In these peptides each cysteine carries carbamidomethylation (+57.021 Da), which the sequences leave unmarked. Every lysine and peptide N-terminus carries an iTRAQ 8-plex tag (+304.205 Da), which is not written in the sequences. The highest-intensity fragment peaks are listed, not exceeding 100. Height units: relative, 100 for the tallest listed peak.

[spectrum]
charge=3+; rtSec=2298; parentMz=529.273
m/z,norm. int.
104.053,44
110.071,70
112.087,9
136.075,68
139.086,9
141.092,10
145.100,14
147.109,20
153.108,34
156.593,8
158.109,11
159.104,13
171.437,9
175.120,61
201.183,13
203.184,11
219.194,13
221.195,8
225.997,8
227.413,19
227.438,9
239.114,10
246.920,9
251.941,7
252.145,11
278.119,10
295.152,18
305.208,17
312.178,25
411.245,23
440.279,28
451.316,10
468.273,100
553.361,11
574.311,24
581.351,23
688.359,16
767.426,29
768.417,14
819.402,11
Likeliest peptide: YLADMNYVHR
Certainty: 99%
Theoretical neutral mass: 1584.8026 Da
Bond coverage: 8 of 9
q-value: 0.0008
Labelled peaks: 468.273 is b1 | 110.071 is imm. H | 136.075 is imm. Y | 175.120 is y1 | 104.053 is imm. M | 767.426 is b4 | 440.279 is a1 | 312.178 is y2 | 574.311 is y4 | 581.351 is b2 | 411.245 is y3 | 295.152 is y2-NH3 | 688.359 is y5 | 819.402 is y6 | 553.361 is a2 | 112.087 is imm. R-NH3 | 156.593 is y2++

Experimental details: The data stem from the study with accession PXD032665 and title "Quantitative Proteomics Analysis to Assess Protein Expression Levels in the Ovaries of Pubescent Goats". The specimen is from Capra hircus. Sample details: strain: Anhui white goat; material: ovary; itraq mix: prepubertal and pubertal ovaries. Enzymatic digestion was performed using trypsin. The peptides were measured on Q Exactive HF.